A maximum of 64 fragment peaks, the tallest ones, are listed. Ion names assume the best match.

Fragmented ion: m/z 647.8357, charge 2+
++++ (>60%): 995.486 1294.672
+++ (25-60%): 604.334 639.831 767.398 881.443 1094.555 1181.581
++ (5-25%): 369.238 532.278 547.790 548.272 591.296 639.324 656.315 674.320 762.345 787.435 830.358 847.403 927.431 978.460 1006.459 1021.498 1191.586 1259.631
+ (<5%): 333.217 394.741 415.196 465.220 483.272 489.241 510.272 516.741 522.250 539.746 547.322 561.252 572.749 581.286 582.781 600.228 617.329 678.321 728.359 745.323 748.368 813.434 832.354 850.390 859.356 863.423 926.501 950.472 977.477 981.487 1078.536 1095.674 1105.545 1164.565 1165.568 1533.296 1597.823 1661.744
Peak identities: y3 +VSK at 333.217, y6 +GDV at 604.334, y7 +Y at 767.398, y8 +N at 881.443, y9 +N at 995.486, y10 +V at 1094.555, y11 +S at 1181.581, y11 2+ at 591.296, b7 at 748.368, y9-H2O at 977.477, y9-NH3 at 978.460, y9-H2O 2+ at 489.241, y11-NH3 at 1164.565, y11-NH3 2+ at 582.781, b5-H2O at 510.272, b6-NH3 at 674.320, prec-NH3 2+ at 639.324, prec at 1294.672, int SVNN at 415.196, y11-NH3 isotope at 1165.568
Call: ISVNNYGDVVSK
Match confidence: 99%
Modified residues: none; Elemental formula: C56H91N15O20; Bond coverage: 8 of 11; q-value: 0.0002; Order taken from the database: D8-V9, V10-K12

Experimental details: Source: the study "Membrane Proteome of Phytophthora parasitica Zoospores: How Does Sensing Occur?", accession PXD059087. Sample species: Phytophthora nicotianae. Sample details: material: zoospore flagella membrane fraction; time: zoospore stage; medium: V8 liquid medium, then 2% water agar for 7 days, zoospores released in water; extract: membrane-enriched (Mem-PER), SDS-PAGE gel band in-gel tryptic digest. Digestion enzyme: trypsin. The experiment used timsTOF Pro as its mass spectrometer.